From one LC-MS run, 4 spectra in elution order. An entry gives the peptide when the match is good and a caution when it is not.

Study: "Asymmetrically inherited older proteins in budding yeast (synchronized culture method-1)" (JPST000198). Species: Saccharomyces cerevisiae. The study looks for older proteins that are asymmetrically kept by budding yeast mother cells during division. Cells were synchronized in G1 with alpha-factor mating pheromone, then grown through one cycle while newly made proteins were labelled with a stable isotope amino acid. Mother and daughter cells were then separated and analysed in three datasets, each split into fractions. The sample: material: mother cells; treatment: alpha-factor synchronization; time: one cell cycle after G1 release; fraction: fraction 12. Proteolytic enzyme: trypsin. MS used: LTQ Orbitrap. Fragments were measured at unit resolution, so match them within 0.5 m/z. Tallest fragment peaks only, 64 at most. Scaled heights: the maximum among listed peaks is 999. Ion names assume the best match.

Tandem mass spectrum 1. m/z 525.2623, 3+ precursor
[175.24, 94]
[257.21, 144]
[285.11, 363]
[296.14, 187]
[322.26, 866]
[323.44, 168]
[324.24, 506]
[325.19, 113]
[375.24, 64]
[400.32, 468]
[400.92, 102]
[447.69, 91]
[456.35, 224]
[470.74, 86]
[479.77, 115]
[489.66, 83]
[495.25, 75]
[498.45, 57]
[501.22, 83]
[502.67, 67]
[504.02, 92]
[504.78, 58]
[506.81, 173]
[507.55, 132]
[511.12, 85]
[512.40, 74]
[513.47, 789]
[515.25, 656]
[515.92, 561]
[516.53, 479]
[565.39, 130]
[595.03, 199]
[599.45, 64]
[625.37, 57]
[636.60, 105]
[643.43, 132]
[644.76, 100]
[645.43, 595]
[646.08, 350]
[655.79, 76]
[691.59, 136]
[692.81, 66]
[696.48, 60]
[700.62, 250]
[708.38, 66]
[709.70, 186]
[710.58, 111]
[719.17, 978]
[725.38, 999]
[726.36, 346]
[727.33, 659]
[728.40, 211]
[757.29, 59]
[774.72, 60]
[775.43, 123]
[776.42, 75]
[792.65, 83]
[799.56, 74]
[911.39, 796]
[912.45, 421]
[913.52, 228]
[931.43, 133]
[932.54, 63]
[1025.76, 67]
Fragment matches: 175.24: y(1) | 257.21: a(2) | 285.11: b(2) | 322.26: y(5)++ | 400.32: y(7)++ | 479.77: y(12)+++ | 513.47: y(9)++ | 515.25: y(4) | 595.03: y(10)++ | 625.37: y(5)-H2O | 643.43: y(5) | 645.43: y(11)++ | 691.59: b(12)-H2O++ | 700.62: b(12)++ | 719.17: y(12)++ | 757.29: b(6)-H2O | 775.43: b(6) | 776.42: b(6) isotope | 799.56: y(7) | 931.43: b(8) | 932.54: b(8) isotope | 1025.76: y(9)
Plausible peptides:
#1 HFTYPEGVKPQDR	near certain
Modified residues: none
Protein match: Transcription factor STP2 (STP2, P38704)

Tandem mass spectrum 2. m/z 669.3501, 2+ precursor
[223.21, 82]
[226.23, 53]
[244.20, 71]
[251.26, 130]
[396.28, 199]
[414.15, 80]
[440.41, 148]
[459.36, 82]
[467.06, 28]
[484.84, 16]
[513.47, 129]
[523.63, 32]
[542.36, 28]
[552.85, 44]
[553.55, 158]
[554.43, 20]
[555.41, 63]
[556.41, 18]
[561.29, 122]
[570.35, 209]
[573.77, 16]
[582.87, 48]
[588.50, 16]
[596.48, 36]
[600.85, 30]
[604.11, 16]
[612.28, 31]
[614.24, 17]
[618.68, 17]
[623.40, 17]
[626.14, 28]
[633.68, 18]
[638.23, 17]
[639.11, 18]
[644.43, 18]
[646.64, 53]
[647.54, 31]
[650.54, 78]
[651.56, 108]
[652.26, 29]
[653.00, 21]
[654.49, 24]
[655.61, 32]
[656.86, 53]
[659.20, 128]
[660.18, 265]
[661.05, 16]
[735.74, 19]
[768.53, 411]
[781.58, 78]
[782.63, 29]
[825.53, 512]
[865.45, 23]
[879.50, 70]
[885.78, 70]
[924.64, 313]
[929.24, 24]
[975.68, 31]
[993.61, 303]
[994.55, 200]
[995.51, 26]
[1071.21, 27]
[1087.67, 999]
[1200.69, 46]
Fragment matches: 223.21: a(2) | 251.26: b(2) | 396.28: b(3)-H2O | 414.15: b(3) | 440.41: b(8)++ | 459.36: y(4) | 513.47: b(4) | 542.36: a(5) | 570.35: b(5) | 600.85: y(11)++ | 654.49: y(6)-NH3 | 660.18: parent-H2O++ | 768.53: y(7) | 825.53: y(8) | 879.50: b(8) | 924.64: y(9) | 1087.67: y(10) | 1200.69: y(11)
Plausible peptides:
#1 HIYVGPPDVNAR	near certain
Modified residues: none
Protein match: ATPase family gene 2 protein (AFG2, P32794)

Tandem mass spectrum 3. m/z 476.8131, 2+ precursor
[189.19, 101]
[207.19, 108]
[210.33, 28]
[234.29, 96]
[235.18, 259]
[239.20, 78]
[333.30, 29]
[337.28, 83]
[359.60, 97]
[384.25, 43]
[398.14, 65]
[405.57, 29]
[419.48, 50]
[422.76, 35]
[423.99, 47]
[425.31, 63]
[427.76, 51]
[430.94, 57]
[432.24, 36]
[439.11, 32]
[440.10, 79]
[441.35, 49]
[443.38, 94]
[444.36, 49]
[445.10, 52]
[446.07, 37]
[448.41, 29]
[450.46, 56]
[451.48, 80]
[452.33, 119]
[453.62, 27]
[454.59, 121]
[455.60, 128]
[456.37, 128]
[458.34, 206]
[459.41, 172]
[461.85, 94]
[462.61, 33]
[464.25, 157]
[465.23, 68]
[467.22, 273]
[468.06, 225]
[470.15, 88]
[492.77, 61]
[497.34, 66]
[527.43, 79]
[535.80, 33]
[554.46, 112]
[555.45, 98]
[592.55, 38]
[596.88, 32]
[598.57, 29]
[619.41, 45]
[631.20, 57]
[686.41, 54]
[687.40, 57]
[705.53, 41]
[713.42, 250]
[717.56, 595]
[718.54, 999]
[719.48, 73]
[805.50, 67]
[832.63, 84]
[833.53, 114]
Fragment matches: none made
Plausible peptides: no confident match

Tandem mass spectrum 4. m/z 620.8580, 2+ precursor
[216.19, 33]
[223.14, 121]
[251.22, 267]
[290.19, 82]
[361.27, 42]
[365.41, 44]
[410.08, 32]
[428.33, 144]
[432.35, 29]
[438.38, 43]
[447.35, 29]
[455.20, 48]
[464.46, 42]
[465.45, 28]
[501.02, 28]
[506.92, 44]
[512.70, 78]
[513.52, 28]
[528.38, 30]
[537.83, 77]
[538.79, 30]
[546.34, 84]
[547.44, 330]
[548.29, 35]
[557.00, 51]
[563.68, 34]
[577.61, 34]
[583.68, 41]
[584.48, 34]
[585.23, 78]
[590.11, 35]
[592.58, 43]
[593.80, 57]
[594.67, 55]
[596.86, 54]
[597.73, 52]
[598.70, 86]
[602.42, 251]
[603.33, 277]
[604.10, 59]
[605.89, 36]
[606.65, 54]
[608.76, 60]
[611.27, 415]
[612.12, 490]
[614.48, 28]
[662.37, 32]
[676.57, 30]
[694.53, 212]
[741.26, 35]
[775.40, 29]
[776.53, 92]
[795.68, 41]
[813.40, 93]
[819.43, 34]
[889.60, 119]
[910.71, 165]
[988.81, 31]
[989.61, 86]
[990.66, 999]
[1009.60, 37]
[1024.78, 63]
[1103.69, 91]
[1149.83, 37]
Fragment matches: none made
Plausible peptides: unknown